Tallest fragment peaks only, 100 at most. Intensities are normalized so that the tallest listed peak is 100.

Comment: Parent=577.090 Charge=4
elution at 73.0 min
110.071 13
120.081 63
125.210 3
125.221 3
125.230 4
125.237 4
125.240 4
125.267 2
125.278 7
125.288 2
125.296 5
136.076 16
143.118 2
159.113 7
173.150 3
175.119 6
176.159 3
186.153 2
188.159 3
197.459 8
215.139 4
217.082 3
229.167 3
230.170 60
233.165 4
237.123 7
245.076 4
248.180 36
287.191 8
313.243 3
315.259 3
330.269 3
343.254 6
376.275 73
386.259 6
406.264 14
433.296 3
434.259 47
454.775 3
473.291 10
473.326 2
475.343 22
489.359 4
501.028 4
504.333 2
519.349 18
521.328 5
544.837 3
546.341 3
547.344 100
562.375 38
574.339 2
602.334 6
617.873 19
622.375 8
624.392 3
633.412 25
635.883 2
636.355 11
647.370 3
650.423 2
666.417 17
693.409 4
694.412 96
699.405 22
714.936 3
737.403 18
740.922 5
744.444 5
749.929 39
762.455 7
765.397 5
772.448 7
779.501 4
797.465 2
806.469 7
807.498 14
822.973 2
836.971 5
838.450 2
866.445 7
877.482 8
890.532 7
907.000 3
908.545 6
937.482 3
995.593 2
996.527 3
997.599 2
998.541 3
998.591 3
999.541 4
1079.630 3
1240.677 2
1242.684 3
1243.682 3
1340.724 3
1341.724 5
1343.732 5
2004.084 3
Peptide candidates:
#1 (+229.16)-GFIFITYK(+229.16)DEASVK(+229.16) (99%)
PTMs: a TMT 6/10/11-plex tag on the N-terminus, a TMT 6/10/11-plex tag on K8 and a TMT 6/10/11-plex tag on K14; Elemental formula: C101[13C]12H176N19[15N]3O28; Intensity explained: 77%; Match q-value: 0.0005; From protein: Heterogeneous nuclear ribonucleoprotein A/B-like (LOC115547029, A0A8C5C8E0); Observed mass: 2304.331 Da; Order not fixed by the main ion series: none
Ions assigned: 120.081 immonium F; 136.076 immonium Y; 215.139 internal IT; 217.082 internal DE-28; 230.170 tag ion; 245.076 internal DE; 287.191 b1; 376.275 y1; 406.264 a2; 434.259 b2; 473.291 internal K(+229.16)D; 475.343 y2; 519.349 a3; 521.328 internal YK(+229.16); 547.344 b3; 562.375 y3; 602.334 internal K(+229.16)DE; 617.873 y7(2+); 622.375 internal TYK(+229.16); 633.412 y4; 636.355 internal YK(+229.16)D; 666.417 a4; 694.412 b4; 699.405 y8(2+); 714.936 b8(2+); 737.403 internal TYK(+229.16)D; 740.922 y9-18(2+); 744.444 y5-18; 749.929 y9(2+); 762.455 y5; 765.397 internal YK(+229.16)DE; 772.448 b9(2+); 779.501 a5; 797.465 y10-18(2+); 806.469 y10(2+); 807.498 b5; 836.971 b10(2+); 877.482 y6; 890.532 b6-18; 907.000 b12-18(2+); 908.545 b6

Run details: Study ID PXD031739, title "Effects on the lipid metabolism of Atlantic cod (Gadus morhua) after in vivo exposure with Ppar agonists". organism=Gadus morhua. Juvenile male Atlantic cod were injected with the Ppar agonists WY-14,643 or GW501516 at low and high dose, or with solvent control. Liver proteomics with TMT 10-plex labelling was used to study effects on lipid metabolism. Experimental condition: material: liver. For digestion, trypsin was used. Instrument: Q Exactive, HCD.